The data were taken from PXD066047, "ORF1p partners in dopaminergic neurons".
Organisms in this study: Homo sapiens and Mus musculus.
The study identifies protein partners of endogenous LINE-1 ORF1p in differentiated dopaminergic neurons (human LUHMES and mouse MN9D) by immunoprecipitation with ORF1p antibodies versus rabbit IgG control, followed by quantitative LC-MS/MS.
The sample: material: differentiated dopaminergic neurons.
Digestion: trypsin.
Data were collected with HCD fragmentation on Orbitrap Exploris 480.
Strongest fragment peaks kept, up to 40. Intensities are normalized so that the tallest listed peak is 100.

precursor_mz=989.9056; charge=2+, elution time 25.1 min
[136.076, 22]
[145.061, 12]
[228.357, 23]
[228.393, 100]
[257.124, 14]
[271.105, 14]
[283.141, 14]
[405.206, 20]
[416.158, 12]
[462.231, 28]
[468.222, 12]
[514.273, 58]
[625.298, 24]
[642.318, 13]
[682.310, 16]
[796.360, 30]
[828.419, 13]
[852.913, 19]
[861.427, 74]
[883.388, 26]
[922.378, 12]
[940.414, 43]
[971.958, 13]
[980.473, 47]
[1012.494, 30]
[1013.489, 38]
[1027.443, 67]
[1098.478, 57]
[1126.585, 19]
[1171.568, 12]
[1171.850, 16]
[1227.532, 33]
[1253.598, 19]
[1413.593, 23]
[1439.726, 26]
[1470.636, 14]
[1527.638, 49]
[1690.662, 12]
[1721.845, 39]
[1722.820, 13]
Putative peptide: SGGSYGGGEEASGSGGGYGGGSGK
Match probability: 0.99
Modifications: none | Chemical formula: C78H115N25O36 | Calculated monoisotopic mass: 1977.7937 Da | Precursor mass error: +1.5 ppm | Cleavages seen: 15 of 23 | Protein's organism: Homo sapiens | Measured neutral mass: 1977.797 Da | Cleavage: one end was not made by the enzyme | Order not fixed by the main ion series: S1-G2, G3-S4, G8-E9, G20-K24
Annotated peaks: y13 at 1027.443 | y14 at 1098.478 | y19 at 1527.638 | y12 at 940.414 | y15 at 1227.532 | y10 at 796.360 | y6 at 462.231 | y11 at 883.388 | y7 at 625.298 | y17 at 1413.593 | imm. Y at 136.076 | y5 at 405.206 | y8 at 682.310 | b4-H2O at 271.105 | y18 at 1470.636 | y20 at 1690.662 | b2 at 145.061